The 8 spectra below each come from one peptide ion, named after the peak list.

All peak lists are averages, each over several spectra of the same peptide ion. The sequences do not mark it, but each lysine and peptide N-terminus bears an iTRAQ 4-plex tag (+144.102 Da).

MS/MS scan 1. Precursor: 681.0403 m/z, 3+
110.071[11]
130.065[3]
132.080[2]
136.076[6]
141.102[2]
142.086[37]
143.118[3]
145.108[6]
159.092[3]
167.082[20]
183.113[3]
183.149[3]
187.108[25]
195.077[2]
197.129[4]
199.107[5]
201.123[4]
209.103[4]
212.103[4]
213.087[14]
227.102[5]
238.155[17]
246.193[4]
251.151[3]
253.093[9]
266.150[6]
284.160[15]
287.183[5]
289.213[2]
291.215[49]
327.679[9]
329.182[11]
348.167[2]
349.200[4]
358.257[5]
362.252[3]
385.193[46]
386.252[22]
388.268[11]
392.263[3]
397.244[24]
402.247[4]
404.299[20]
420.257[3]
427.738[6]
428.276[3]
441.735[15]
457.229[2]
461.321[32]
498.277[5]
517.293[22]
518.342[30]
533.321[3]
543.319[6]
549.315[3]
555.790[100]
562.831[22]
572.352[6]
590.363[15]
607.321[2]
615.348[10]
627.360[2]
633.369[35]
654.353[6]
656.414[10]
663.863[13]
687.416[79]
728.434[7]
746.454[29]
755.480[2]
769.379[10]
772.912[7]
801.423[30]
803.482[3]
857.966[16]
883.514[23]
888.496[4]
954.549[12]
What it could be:
  AAVMHDIIDMIPEGLK: 99%
Share of listed intensity explained: 48% | Backbone bonds with an ion: 13 of 15 | Order not fixed by the main ion series: A1-A2, M10-I11
Fragment matches:
imm(H)	110.071
cleaved tag	145.108
PE-CO internal	199.107
PE internal	227.102
HD internal	253.093
b2+	287.183
y1+	291.215
b5++	327.679
a3+	358.257
b6++	385.193
b3+	386.252
y2+	404.299
b7++	441.735
DIID internal	457.229
y3+	461.321
b8++	498.277
b4+	517.293
b9++	555.790
y4-H2O+	572.352
y4+	590.363
b5+	654.353
y5+	687.416
b6+	769.379

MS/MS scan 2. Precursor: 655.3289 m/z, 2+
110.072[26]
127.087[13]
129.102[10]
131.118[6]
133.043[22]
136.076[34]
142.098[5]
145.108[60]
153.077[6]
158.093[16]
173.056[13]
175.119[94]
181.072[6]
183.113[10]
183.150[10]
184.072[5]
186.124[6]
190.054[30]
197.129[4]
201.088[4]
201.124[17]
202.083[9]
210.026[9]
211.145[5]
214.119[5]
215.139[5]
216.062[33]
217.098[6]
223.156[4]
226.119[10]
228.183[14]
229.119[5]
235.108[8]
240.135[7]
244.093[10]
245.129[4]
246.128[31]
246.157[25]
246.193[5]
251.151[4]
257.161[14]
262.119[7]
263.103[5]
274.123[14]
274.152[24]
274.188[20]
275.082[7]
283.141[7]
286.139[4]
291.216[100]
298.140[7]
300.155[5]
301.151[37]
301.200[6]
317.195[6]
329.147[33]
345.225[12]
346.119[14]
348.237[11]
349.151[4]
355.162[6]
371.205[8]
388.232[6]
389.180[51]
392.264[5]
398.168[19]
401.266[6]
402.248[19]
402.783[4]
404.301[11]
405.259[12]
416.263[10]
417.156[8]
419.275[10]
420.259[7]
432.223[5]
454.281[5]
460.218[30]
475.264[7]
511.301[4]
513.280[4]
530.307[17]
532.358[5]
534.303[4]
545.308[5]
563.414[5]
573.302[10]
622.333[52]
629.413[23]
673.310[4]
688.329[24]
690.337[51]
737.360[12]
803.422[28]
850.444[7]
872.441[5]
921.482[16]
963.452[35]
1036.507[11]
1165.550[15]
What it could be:
  EDALDFSNVR: 99%
Share of listed intensity explained: 36% | Backbone bonds with an ion: 9 of 9 | Source protein: Uncharacterized protein PF3D7_1120000 (PF11_0207, Q8IIG7) | Order not fixed by the main ion series: none
Fragment matches:
cleaved tag	145.108
y1-NH3+	158.093
y1+	175.119
a1+	246.157
y2-NH3+	257.161
b1+	274.152
y2+	274.188
SNV-H2O internal	283.141
DAL internal	300.155
SNV internal	301.151
FSN internal	349.151
y3-NH3+	371.205
y3+	388.232
b2+	389.180
a3+	432.223
b3+	460.218
y4+	475.264
a4+	545.308
b4+	573.302
y5+	622.333
b5+	688.329
y6+	737.360
y7+	850.444
y8+	921.482

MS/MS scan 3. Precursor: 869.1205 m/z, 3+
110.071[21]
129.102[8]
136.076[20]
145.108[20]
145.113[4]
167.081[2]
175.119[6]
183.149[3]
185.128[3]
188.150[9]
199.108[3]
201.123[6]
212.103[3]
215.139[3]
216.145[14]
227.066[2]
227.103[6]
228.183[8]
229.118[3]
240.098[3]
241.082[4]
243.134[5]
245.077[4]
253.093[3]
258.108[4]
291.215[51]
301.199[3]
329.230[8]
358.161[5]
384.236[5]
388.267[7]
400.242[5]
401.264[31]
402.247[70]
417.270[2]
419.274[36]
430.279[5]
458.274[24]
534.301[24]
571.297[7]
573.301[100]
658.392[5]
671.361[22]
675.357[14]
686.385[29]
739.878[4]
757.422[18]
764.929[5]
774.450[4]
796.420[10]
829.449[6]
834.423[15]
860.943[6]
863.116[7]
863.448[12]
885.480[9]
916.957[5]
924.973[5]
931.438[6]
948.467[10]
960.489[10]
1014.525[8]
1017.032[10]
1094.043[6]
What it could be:
  ALEDLAQELEKENYHDQK: 99%
Share of listed intensity explained: 89% | Backbone bonds with an ion: 17 of 17 | Order not fixed by the main ion series: none
Fragment matches:
imm(H)	110.071
imm(Y)	136.076
cleaved tag	145.108
LA internal	185.128
a1+	188.150
DL-CO internal	201.123
LE-CO internal	215.139
b1+	216.145
ED-H2O internal	227.066
DL internal	229.118
QE-H2O internal	240.098
LE internal	243.134
ED internal	245.077
HD internal	253.093
QE internal	258.108
y1+	291.215
b2+	329.230
LED internal	358.161
y2-H2O+	401.264
y2-NH3+	402.247
y2+	419.274
a3+	430.279
b3+	458.274
y3+	534.301
b4+	573.301
a5+	658.392
y4+	671.361
y8++	675.357
b5+	686.385
y9++	739.878
b6+	757.422
b11++	764.929
y10++	796.420
b12++	829.449
y5+	834.423
y11++	860.943
p-H2O+++	863.116
p-NH3+++	863.448
b7+	885.480
y12++	924.973
y6-NH3+	931.438
y6+	948.467
y13++	960.489
b8+	1014.525
y14++	1017.032
b16++	1094.043

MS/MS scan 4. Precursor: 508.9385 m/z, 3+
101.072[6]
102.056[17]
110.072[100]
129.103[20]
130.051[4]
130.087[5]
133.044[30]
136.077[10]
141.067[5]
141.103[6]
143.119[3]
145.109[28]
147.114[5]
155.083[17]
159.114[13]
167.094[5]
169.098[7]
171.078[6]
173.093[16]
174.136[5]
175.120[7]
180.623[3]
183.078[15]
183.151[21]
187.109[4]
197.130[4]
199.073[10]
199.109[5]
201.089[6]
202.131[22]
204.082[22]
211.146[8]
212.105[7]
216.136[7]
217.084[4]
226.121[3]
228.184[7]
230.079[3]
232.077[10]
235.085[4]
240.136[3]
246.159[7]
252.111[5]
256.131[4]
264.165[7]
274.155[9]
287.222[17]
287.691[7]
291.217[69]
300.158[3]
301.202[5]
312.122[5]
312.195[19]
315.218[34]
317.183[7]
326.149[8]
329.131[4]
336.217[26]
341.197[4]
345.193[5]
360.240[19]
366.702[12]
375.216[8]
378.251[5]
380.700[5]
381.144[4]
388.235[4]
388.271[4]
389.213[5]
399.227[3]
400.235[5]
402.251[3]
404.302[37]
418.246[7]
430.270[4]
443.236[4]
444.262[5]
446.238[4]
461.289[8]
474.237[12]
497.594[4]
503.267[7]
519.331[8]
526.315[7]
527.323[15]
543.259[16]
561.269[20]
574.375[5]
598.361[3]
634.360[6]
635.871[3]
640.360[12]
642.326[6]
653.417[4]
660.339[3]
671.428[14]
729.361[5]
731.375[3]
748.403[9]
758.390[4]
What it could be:
  GIPNNHNDDIK: 99%
Share of listed intensity explained: 39% | Backbone bonds with an ion: 9 of 10 | Order not fixed by the main ion series: P3-N4
Fragment matches:
imm(H)	110.072
cleaved tag	145.109
a1+	174.136
b1+	202.131
a2+	287.222
y1+	291.217
b2+	315.218
PNN internal	326.149
b6-NH3++	380.700
b6++	389.213
y2+	404.302
y6++	443.236
b7++	446.238
p-NH3+++	503.267
y3+	519.331
b4+	526.315
b9++	561.269
y4+	634.360
b5+	640.360
y5-NH3+	731.375
y5+	748.403

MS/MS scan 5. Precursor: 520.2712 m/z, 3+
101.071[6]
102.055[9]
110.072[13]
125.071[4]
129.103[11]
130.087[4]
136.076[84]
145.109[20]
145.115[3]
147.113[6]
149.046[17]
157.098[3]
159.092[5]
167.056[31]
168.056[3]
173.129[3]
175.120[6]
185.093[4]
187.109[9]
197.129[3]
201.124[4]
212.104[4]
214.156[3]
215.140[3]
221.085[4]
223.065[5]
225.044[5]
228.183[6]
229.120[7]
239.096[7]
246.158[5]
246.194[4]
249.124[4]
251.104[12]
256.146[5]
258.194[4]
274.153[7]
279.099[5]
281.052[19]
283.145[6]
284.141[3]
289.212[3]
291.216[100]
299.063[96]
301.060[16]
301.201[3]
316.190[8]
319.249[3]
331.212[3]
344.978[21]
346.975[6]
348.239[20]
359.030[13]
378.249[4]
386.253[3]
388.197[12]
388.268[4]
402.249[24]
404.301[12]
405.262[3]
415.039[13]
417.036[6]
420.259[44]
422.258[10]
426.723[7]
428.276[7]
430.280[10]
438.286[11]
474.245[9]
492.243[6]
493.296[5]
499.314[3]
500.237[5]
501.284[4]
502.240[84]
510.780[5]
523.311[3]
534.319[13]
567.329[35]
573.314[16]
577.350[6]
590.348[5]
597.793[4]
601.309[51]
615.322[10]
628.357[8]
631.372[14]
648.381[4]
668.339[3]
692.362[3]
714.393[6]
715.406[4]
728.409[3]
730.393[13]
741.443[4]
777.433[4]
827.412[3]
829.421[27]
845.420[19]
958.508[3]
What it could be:
  ENNVIDYFEK: 99%
Share of listed intensity explained: 50% | Backbone bonds with an ion: 9 of 9 | Order not fixed by the main ion series: none
Fragment matches:
imm(E)	102.055
imm(Y)	136.076
cleaved tag	145.109
ID-CO internal	201.124
ID internal	229.120
a1+	246.158
DY-CO internal	251.104
b1+	274.153
DY internal	279.099
y1+	291.216
b2+	388.197
y2-H2O+	402.249
y2+	420.259
a3+	474.245
b3+	502.240
y3+	567.329
a4+	573.314
b4+	601.309
b5+	714.393
b5+ isotope	715.406
y4+	730.393
y5-H2O+	827.412
b6+	829.421
y5+	845.420
y6+	958.508

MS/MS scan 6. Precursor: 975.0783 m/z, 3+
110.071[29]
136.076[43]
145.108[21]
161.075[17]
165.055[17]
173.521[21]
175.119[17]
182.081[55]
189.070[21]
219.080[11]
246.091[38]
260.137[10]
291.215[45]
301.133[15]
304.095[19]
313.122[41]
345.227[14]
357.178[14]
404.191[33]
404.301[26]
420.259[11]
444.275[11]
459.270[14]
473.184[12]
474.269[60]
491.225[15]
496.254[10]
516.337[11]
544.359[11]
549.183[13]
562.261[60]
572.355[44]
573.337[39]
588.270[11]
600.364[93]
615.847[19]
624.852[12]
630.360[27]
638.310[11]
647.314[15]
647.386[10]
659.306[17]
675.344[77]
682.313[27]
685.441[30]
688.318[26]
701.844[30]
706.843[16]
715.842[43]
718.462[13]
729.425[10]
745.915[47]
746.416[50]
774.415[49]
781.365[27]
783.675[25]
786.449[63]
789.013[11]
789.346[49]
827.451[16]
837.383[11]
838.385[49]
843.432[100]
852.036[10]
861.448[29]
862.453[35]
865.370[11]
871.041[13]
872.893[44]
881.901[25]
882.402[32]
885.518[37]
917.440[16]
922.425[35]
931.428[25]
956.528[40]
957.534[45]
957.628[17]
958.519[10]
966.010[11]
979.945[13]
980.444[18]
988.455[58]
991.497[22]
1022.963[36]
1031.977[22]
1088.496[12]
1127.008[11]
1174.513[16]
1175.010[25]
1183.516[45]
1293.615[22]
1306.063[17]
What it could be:
  DSKNEESSQHMNSVNSMGDMGGMY: 99%
Share of listed intensity explained: 36% | Backbone bonds with an ion: 14 of 23 | Order not fixed by the main ion series: S2-E5, S7-Q9, M17-D19, M20-G22
Fragment matches:
imm(H)	110.071
imm(Y)	136.076
cleaved tag	145.108
y1+	182.081
MGG internal	246.091
b1+	260.137
MGD internal	304.095
y2+	313.122
b6++	496.254
b9-H2O++	638.310
b9++	647.314
b10-H2O++	706.843
b10++	715.842
b11++	781.365
b12++	838.385
b5+	862.453
b13-H2O++	872.893
b13++	881.901
b13++ isotope	882.402
b14-H2O++	922.425
b14++	931.428
b15-NH3++	979.945
b15-NH3++ isotope	980.444
b15++	988.455
b6+	991.497
b16-H2O++	1022.963
b16++	1031.977
b17-H2O++	1088.496
b19-H2O++	1174.513
b19-NH3++	1175.010
b19++	1183.516
b9+	1293.615
b22++	1306.063

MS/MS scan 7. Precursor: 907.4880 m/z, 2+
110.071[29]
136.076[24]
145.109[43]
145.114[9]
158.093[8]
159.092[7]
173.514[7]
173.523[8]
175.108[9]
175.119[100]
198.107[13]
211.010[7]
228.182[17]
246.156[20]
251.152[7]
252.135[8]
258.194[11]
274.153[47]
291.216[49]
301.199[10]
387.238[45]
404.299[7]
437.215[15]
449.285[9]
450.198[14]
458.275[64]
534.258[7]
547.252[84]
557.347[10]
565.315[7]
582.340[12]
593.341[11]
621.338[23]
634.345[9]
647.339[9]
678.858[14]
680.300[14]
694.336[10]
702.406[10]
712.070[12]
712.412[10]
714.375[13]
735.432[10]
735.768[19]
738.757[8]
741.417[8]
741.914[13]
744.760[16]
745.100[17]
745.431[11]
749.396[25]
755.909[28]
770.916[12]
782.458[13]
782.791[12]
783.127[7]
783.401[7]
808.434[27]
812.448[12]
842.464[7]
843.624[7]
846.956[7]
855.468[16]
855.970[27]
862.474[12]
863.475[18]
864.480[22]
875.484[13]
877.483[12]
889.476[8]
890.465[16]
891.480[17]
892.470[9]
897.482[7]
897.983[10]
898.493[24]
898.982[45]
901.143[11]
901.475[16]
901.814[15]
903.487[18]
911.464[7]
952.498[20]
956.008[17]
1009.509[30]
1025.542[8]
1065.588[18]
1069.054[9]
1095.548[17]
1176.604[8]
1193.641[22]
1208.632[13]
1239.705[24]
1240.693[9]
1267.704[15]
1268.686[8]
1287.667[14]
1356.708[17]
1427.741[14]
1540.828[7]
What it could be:
  ELAYQIKNEFDR: 99%
Share of listed intensity explained: 39% | Backbone bonds with an ion: 9 of 11 | Order not fixed by the main ion series: N8-E9, F10-D11
Fragment matches:
imm(Y)	136.076
cleaved tag	145.109
y1-NH3+	158.093
y1+	175.119
a1+	246.156
b1+	274.153
b2+	387.238
y3+	437.215
b3+	458.275
a4+	593.341
b4+	621.338
y9++	678.858
y5+	680.300
y10++	714.375
b5+	749.396
y11++	770.916
b6+	862.474
p-H2O++	898.493
p-NH3++	898.982
y6+	952.498
y7+	1065.588
y8+	1193.641
y9+	1356.708
y10+	1427.741
y11+	1540.828

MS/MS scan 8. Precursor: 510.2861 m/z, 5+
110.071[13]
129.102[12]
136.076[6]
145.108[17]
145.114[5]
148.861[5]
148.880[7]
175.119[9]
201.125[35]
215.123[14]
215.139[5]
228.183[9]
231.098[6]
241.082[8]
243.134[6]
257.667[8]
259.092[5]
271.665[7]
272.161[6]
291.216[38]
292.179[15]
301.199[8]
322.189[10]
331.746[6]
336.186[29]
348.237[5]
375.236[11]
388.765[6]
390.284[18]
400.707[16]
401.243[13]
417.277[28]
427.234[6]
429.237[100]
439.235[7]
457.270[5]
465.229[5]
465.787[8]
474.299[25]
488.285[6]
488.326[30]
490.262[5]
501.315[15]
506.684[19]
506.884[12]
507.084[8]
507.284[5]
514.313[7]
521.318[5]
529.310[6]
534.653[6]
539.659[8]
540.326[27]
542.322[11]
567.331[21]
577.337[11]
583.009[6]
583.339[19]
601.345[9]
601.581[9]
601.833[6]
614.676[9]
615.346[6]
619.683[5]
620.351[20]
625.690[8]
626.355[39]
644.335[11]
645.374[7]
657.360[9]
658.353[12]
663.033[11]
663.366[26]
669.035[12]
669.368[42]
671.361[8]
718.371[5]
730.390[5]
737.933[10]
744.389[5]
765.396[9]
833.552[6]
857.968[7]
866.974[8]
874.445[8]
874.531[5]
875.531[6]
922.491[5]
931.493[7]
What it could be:
  FHIEEEGKGVDANGNKVK: 99%
Share of listed intensity explained: 58% | Backbone bonds with an ion: 17 of 17 | Source protein: Phosphoglycerate kinase (PGK, P27362) | Order not fixed by the main ion series: none
Fragment matches:
imm(H)	110.071
cleaved tag	145.108
b2++	215.123
IE-CO internal	215.139
EE-CO internal	231.098
EE-H2O internal	241.082
IE internal	243.134
EE internal	259.092
b3++	271.665
y1+	291.216
b1+	292.179
y3++	331.746
b4++	336.186
y4++	388.765
y2+	390.284
b5++	400.707
a2+	401.243
y5++	417.277
b2+	429.237
b9+++	439.235
b6++	465.229
y6-NH3++	465.787
y6++	474.299
p-H2O^5	506.684
p-NH3^5	506.884
p-NH3^5 isotope	507.084
p-NH3^5 2nd isotope	507.284
y11+++	521.318
y12+++	540.326
b3+	542.322
y8++	567.331
y13+++	583.339
y14+++	626.355
y10++	645.374
b9++	658.353
y15+++	669.368
b4+	671.361
b11++	765.396
y5+	833.552

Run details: Sample species: Plasmodium falciparum. Fragmentation was carried out by HCD.